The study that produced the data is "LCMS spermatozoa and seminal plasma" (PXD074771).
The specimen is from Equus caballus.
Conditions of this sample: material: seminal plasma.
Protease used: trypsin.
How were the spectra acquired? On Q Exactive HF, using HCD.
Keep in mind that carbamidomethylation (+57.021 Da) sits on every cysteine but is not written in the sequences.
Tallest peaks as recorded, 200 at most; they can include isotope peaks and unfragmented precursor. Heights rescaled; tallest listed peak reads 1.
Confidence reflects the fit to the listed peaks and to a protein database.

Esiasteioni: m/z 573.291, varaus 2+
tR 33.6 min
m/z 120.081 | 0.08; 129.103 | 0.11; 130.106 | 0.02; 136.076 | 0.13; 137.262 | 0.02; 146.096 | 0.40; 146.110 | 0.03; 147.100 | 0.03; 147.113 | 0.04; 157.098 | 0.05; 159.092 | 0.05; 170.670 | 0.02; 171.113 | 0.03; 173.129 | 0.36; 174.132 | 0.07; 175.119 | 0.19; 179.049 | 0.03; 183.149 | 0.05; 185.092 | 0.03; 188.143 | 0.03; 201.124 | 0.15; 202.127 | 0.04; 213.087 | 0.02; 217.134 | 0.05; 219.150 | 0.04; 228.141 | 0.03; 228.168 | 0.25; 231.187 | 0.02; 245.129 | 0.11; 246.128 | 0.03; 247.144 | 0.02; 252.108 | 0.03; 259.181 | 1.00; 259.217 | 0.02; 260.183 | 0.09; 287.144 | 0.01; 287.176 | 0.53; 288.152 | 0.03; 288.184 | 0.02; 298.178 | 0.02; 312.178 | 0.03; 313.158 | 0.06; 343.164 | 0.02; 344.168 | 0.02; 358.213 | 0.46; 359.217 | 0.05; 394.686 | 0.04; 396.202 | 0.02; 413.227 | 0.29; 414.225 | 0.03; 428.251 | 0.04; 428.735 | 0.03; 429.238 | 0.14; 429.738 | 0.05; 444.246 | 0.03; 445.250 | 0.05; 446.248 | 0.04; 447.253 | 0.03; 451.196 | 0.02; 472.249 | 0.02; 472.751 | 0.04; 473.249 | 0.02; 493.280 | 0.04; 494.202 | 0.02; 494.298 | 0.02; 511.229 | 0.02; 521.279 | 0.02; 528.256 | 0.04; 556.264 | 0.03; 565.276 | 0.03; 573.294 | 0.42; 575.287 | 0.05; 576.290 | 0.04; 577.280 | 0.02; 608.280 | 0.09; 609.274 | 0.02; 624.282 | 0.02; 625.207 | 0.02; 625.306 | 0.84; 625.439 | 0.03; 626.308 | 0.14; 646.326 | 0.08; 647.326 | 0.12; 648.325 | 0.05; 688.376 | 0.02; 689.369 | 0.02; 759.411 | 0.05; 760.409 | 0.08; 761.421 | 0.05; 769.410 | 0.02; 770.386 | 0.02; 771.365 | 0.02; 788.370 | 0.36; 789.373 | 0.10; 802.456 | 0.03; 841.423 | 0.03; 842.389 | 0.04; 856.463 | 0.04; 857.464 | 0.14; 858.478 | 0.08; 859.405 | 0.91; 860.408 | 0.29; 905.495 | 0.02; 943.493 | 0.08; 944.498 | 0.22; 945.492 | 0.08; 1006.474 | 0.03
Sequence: [+26.0157]-LFAYPDTHR
Est. probability: 85%
Explained intensity: 59%
Bonds covered: 8 of 8
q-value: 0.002
Order not shown by the fragments: none
Peak identities:
- 175.119: y1 +R
- 312.178: y2 +H
- 413.227: y3 +T
- 528.256: y4 +D
- 625.306: y5 +P
- 313.158: y5++
- 788.370: y6 +Y
- 394.686: y6++
- 859.405: y7 +A
- 1006.474: y8 +F
- 287.176: b2 +[+26.0157]-LF
- 358.213: b3 +A
- 521.279: b4 +Y
- 396.202: y3-NH3
- 511.229: y4-NH3
- 608.280: y5-NH3
- 259.181: a2
- 493.280: a4
- 573.294: precursor++
- 185.092: int(PD-CO)
- 213.087: int(PD)
- 451.196: int(PDTH)
- 120.081: immonium F
- 136.076: immonium Y
- 260.183: a2 M+1
- 359.217: b3 M+1
- 626.308: y5 M+1
- 789.373: y6 M+1
- 860.408: y7 M+1